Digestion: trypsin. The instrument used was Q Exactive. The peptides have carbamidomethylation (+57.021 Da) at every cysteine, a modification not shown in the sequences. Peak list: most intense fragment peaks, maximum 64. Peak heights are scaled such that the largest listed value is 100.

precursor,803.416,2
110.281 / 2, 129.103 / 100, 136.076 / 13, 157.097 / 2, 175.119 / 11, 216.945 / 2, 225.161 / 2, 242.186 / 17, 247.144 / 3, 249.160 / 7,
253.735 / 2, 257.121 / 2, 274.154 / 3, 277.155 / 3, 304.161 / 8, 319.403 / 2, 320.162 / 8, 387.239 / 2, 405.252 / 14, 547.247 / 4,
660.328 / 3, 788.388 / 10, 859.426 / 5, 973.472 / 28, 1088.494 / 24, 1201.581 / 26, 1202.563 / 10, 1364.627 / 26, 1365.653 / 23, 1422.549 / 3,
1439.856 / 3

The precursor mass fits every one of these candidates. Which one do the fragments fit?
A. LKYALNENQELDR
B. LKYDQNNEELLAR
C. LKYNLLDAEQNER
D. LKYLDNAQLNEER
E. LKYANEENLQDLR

LKYLDNAQLNEER, choice D. Matched b and y fragment ions: 6 for A, 5 for B, 6 for C, 11 for D and 5 for E.

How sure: 0.99
Ion assignments: [(175.119, "y1 +R"), (304.161, "y2 +E"), (547.247, "y4 +NE"), (660.328, "y5 +L"), (788.388, "y6 +Q"), (859.426, "y7 +A"), (973.472, "y8 +N"), (1088.494, "y9 +D"), (1201.581, "y10 +L"), (242.186, "b2 +LK"), (405.252, "b3 +Y"), (225.161, "b2-NH3"), (387.239, "b3-H2O"), (249.160, "internal-YL-CO"), (277.155, "internal-YL"), (136.076, "immonium Y")]